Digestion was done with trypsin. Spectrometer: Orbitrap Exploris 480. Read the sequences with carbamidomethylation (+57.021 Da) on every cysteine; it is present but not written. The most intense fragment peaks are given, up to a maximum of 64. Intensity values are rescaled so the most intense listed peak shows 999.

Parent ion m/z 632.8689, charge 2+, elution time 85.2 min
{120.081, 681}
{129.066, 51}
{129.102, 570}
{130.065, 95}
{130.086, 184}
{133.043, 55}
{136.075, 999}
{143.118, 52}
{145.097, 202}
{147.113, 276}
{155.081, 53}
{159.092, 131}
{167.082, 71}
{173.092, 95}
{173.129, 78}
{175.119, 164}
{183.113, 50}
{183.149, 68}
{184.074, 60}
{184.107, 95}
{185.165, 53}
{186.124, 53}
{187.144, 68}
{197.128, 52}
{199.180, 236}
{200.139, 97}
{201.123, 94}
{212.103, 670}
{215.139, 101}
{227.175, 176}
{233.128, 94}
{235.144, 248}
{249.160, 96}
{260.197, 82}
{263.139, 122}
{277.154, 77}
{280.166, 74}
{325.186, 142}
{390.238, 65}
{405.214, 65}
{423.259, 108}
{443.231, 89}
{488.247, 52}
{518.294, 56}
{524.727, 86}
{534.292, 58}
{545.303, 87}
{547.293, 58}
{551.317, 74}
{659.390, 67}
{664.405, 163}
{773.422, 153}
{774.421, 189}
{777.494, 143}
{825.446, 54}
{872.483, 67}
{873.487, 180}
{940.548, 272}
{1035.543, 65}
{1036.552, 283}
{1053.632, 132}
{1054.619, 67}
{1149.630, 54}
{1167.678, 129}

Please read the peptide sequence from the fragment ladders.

From precursor m/z 632.8689 and charge 2+, the neutral mass comes to 1263.723 Da.

y ions read from the C-terminal end; the starting point is water plus a proton (19.018):
y1 147.113: +128.095 = K
y2 260.197: +113.084 = L/I
y3 423.259: +163.062 = Y
y4 551.317: +128.058 = Q
y5 664.405: +113.088 = L/I
y7 940.548: +276.143 = possibly L/I + Y
y8 1053.632: +113.084 = L/I
y9 1167.678: +114.046 = N
Delta (MH+ - last y): 97.05 = P

b ladder (N-terminus first), start = proton (1.007):
b2 212.103: +211.096 = possibly N + P
b3 325.186: +113.083 = L/I
b4 488.247: +163.061 = Y

b 488.247 plus y 664.405 differs from the neutral mass plus two protons by 113.09 = L/I

Answer: the peptide is PNIYILQYLK, with calculated mass 1263.723 Da. The mass differences alone cannot distinguish L from I.

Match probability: 0.99
Identified fragments:
ion	m/z
y1-H2O	129.10
y1-NH3	130.09
imm. Y	136.08
y1	147.11
a2	184.11
b2	212.10
y2	260.20
b3	325.19
internal IYI	390.24
internal LQY	405.21
y3	423.26
b4	488.25
internal YILQ	518.29
y4-NH3	534.29
y4	551.32
y5	664.41
b7-NH3	825.45
y7	940.55
y8	1053.63
y9	1167.68